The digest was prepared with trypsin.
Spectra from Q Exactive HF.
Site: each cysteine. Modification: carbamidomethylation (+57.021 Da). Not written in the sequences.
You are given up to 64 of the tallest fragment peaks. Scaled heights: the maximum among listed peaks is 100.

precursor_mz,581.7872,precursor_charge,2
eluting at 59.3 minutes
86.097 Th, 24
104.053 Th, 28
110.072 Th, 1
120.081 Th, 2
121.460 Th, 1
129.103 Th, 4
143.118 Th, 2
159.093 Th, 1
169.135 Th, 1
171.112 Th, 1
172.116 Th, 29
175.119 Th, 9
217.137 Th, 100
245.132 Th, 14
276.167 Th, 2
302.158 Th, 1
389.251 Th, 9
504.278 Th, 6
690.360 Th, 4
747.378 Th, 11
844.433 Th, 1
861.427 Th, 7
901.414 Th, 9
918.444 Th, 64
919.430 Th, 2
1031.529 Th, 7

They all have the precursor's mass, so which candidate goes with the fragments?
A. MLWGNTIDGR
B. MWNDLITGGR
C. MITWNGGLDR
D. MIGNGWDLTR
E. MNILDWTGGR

The answer is MIGNGWDLTR, option D.

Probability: 99%
Ions assigned: 217.137: a2, 918.444: y8, 104.053: imm. M, 86.097: imm. L/I, 245.132: b2, 747.378: y6, 389.251: y3, 901.414: y8-NH3, 175.119: y1, 861.427: y7, 1031.529: y9, 504.278: y4, 690.360: y5, 143.118: int(IG-CO), 276.167: y2, 171.112: int(IG), 302.158: b3, 159.093: imm. W